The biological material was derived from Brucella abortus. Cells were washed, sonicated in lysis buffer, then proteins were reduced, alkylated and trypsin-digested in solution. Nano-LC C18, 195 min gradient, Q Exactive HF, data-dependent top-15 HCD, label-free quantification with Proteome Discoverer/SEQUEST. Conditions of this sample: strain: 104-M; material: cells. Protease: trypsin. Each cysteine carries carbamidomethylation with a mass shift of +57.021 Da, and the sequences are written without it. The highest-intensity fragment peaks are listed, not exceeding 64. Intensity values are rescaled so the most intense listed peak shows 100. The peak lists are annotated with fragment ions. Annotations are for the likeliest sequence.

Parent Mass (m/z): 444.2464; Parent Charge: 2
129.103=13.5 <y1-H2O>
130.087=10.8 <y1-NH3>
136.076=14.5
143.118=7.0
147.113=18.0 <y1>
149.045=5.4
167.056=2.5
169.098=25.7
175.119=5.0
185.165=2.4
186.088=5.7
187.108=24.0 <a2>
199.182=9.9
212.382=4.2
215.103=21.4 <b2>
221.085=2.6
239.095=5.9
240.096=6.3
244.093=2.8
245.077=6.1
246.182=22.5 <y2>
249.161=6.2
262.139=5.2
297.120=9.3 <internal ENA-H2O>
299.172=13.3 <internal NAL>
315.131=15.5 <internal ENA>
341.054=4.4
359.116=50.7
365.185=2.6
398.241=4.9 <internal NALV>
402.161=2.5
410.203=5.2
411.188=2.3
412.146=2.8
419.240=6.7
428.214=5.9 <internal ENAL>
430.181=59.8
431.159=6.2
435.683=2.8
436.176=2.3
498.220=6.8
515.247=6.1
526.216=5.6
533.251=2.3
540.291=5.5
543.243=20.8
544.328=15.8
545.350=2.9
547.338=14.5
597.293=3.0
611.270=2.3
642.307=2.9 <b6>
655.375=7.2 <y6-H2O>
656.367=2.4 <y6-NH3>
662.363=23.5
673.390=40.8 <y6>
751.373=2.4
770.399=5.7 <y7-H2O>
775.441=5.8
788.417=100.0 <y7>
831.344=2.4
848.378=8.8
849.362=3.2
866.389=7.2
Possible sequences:
- VDENALVK, probability 90%
Molecular formula: C38H66N10O14
Bonds covered: 4 of 7
Organism: Brucella abortus
Residues whose order the peaks leave open: E3-L6